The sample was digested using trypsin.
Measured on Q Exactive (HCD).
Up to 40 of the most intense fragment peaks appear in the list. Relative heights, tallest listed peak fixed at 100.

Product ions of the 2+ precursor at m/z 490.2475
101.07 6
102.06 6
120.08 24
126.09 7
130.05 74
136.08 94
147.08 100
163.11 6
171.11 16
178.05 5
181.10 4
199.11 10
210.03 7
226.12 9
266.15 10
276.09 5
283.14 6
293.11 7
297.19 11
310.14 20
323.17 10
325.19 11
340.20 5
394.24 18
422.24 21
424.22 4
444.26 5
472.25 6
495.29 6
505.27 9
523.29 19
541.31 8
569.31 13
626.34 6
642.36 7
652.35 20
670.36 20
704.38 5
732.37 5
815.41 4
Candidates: {"TPPAGVFYQ": 0.99}
Formula: C47H66N10O13
Share of listed intensity explained: 83%
Neutral mass: 978.480 Da
Specificity: one end was not made by the enzyme
Residues the ladder does not order: T1-P2, P3-G5
Identified fragments:
101.07 6 Q immonium
102.06 6 n/a
120.08 24 F immonium
126.09 7 n/a
130.05 74 y1-NH3
136.08 94 Y immonium
147.08 100 y1
163.11 6 n/a
171.11 16 a2
178.05 5 n/a
181.10 4 b2-H2O
199.11 10 b2
210.03 7 n/a
226.12 9 internal-PAG
266.15 10 internal-PPA
276.09 5 n/a
283.14 6 n/a
293.11 7 y2-NH3
297.19 11 n/a
310.14 20 y2
323.17 10 internal-PPAG
325.19 11 internal-PAGV
340.20 5 n/a
394.24 18 n/a
422.24 21 internal-PPAGV
424.22 4 b5
444.26 5 n/a
472.25 6 internal-PAGVF
495.29 6 a6
505.27 9 b6-H2O
523.29 19 b6
541.31 8 n/a
569.31 13 internal-PPAGVF
626.34 6 n/a
642.36 7 a7
652.35 20 b7-H2O
670.36 20 b7
704.38 5 n/a
732.37 5 n/a
815.41 4 b8-H2O